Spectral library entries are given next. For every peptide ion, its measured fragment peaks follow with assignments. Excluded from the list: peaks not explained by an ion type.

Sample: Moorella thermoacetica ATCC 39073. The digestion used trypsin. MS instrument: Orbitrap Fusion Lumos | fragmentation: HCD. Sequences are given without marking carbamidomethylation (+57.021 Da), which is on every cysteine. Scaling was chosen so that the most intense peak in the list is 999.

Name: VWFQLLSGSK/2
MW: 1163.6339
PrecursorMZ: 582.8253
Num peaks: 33
120.081 57 imm(F)
129.103 34 y1-H2O
147.113 26 y1
159.092 100 imm(W)
234.146 15 y2
242.149 16 int QL
258.160 306 a2
276.134 89 int FQ
286.155 321 b2
291.166 55 y3
306.160 47 int WF-CO
334.156 19 int WF
355.235 11 int QLL
360.189 14 y4-H2O
378.199 195 y4
389.219 75 int FQL
431.739 13 y8-NH3 2+
433.224 17 b3
462.215 22 int WFQ
473.273 11 y5-H2O
491.283 155 y5
502.303 13 int FQLL
524.777 80 y9-NH3 2+
533.289 22 y9 2+
575.299 16 int WFQL
604.367 221 y6
714.416 31 y7-H2O
715.399 101 y7-NH3
732.426 228 y7
861.484 41 y8-H2O
862.464 23 y8-NH3
879.494 999 y8
1065.572 119 y9
Match probability: 0.99

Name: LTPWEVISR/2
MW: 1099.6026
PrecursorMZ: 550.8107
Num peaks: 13
159.092 45 imm(W)
175.119 131 y1
187.144 133 a2
215.139 82 b2
375.238 62 y3
413.182 77 int PWE
443.743 999 y7 2+
474.304 156 y4
494.269 34 y8 2+
512.250 39 int PWEV
603.347 531 y5
789.427 426 y6
886.479 588 y7
Match probability: 0.99

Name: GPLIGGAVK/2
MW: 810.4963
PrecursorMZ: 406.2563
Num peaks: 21
127.087 939 a2
129.103 466 y1-H2O
130.087 471 y1-NH3
147.113 639 y1
155.082 919 b2
183.150 152 int PL-CO
186.087 148 int GGA
211.144 88 int PL
228.134 78 int IGG
228.170 54 y2-H2O
240.171 122 a3
246.182 229 y2
268.166 431 b3
285.156 233 int GGAV
299.172 296 int IGGA
317.218 63 y3
374.241 107 y4
377.745 98 y8 2+
431.262 999 y5
544.346 990 y6
657.430 754 y7
Match probability: 0.99

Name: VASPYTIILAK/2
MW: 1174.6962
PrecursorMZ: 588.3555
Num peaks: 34
129.103 99 y1-H2O
130.086 65 y1-NH3
136.076 150 imm(Y)
143.118 520 a2
147.113 189 y1
157.097 228 int SP-CO
159.076 75 int AS
171.113 749 b2
185.093 141 int SP
215.139 707 int TI
218.150 181 y2
233.129 232 int PY-CO
258.145 226 b3
261.124 136 int PY
328.224 89 int TII
330.144 170 int SPY-H2O
331.234 198 y3
344.160 84 int PYT-H2O
348.156 53 int SPY
362.170 137 int PYT
444.319 207 y4
449.205 64 int SPYT
450.782 227 y8-H2O 2+
459.787 999 y8 2+
475.255 184 int PYTI
494.297 371 y9-H2O 2+
503.302 234 y9 2+
557.401 217 y5
658.451 764 y6
701.423 106 int PYTIIL
821.515 683 y7
918.566 852 y8
1005.599 561 y9
1076.635 254 y10
Match probability: 0.99